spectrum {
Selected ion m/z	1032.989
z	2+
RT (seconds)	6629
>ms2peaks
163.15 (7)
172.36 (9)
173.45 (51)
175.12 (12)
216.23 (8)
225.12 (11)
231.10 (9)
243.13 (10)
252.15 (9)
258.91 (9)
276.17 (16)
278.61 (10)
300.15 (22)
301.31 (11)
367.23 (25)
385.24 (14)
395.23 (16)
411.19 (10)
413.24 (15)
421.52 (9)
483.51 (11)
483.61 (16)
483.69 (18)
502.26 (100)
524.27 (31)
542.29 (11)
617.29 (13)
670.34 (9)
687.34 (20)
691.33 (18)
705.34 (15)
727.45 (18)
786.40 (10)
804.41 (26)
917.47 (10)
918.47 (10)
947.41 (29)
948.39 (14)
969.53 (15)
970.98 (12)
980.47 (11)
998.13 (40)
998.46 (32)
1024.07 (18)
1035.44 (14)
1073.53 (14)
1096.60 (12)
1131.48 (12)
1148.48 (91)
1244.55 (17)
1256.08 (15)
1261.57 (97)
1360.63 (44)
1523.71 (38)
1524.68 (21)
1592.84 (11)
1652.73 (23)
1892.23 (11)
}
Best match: ELGIEYVINSSNEDPETR [very strong]
Chemical formula: C87H137N23O35; Matched intensity: 57%; Backbone bonds with an ion: 12 of 17; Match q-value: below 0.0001; Order not shown by the fragments: E1-L2, N9-S10, S11-E13, P15-E16
Peak identities:
175.12 → y1
276.17 → y2
502.26 → y4
617.29 → y5
947.41 → y8
1148.48 → y10
1261.57 → y11
1360.63 → y12
1523.71 → y13
1652.73 → y14
243.13 → b2
300.15 → b3
413.24 → b4
542.29 → b5
705.34 → b6
804.41 → b7
1244.55 → y11-NH3
225.12 → b2-H2O
395.23 → b4-H2O
524.27 → b5-H2O
687.34 → b6-H2O
786.40 → b7-H2O
385.24 → a4
231.10 → internal ET

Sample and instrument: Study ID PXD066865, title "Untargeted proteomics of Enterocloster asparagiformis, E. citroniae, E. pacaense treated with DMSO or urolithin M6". Protease used: trypsin. What were the spectra measured on? Orbitrap Fusion.